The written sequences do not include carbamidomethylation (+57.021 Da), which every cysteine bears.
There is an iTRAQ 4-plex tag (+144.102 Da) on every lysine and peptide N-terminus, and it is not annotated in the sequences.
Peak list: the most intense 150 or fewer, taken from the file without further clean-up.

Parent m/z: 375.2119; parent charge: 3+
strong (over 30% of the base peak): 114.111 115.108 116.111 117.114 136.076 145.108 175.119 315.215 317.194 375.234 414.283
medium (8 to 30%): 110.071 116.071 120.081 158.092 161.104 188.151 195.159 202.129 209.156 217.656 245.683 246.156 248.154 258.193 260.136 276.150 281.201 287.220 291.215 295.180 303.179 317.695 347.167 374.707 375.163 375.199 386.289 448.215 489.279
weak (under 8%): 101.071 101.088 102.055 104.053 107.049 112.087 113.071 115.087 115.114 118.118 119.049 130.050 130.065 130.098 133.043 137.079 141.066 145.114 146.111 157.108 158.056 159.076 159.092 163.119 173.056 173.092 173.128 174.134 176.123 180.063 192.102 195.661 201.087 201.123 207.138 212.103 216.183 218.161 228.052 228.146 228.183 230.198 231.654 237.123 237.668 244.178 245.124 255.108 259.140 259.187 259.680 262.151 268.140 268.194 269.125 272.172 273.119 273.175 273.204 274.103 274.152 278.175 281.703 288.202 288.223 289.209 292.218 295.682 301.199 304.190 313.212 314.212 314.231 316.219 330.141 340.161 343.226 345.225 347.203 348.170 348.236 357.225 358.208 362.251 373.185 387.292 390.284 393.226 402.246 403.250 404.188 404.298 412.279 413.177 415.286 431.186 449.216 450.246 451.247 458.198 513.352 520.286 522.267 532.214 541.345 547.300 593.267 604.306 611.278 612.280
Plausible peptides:
#1 GIVVYTGDR - near certain
Modified residues: only the fixed ones
Molecular formula: C47[13C]3H82N13[15N]O15
Precursor error: -1.5 ppm
Bonds covered: 7 of 8
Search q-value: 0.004
From protein: Sodium/potassium-transporting ATPase subunit alpha-1 (Atp1a1, Q8VDN2)
Protein positions: 256-264
Organism: Mus musculus
Measured neutral mass: 1122.614 Da
Residues the ladder does not order: G7-D8
Identified fragments: {"116.111": "reporter", "117.114": "reporter", "114.111": "reporter", "175.119": "y1", "115.108": "reporter", "136.076": "imm. Y", "315.215": "b2", "414.283": "b3", "145.108": "whole tag", "287.220": "a2", "202.129": "b1", "158.092": "y1-NH3", "448.215": "y4", "347.167": "y3", "386.289": "a3", "611.278": "y5", "112.087": "imm. R-NH3", "330.141": "y3-NH3", "415.286": "b3 isotope", "273.119": "y2-NH3", "513.352": "b4", "174.134": "a1", "115.114": "reporter", "137.079": "imm. Y isotope", "316.219": "b2 isotope", "593.267": "y5-H2O", "118.118": "reporter isotope", "431.186": "y4-NH3", "449.216": "y4 isotope", "159.076": "internal TG", "387.292": "a3 isotope", "141.066": "internal TG-H2O", "288.223": "a2 isotope", "348.170": "y3 isotope", "157.108": "y1-H2O", "274.103": "internal TGD", "176.123": "y1 isotope", "173.056": "internal GD", "612.280": "y5 isotope", "146.111": "whole tag isotope"}

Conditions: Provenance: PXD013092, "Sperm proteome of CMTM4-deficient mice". The sample comes from Mus musculus. Conditions of this sample: material: sperm; itraq mix: Cmtm4 knockout and wild type. Proteins were digested with trypsin. Acquisition instrument: Q Exactive.